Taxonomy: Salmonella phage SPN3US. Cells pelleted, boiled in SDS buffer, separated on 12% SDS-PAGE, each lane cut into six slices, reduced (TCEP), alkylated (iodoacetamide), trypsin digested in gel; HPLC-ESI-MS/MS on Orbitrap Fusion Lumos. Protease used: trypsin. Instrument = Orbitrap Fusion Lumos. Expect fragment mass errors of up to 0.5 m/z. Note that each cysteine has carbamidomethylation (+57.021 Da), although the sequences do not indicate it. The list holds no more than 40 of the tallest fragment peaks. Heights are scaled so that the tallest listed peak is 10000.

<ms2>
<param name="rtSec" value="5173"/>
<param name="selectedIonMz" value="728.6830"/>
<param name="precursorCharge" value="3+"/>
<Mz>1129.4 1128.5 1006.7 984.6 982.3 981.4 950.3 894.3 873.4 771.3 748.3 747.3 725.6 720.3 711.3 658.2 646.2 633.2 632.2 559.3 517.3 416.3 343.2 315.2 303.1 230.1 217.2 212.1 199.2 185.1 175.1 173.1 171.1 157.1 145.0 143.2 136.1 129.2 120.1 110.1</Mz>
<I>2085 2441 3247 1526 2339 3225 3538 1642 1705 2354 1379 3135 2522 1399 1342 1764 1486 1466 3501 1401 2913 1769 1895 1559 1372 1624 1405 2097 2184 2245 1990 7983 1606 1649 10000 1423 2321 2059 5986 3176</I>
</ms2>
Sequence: TALGNDYHALFSFDDTLAGR (almost certain, 99%)
Modified residues: none
Theoretical neutral mass: 2183.0283 Da
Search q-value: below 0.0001
Neutral mass: 2183.027 Da
Stretches of unproven order: T1-A2, N5-Y7, H8-L10, A18-G19
Matched peaks: 110.1 immonium H, 120.1 immonium F, 136.1 immonium Y, 145.0 a2, 157.1 y1-H2O, 173.1 b2, 175.1 y1, 303.1 y3, 343.2 b4, 416.3 y4, 517.3 y5, 632.2 y6, 633.2 y6 isotope, 646.2 b12++, 725.6 y13++, 747.3 y7, 748.3 y7 isotope, 894.3 y8, 950.3 y17++, 981.4 y9, 982.3 y9 isotope, 1006.7 y18++, 1128.5 y10, 1129.4 y10 isotope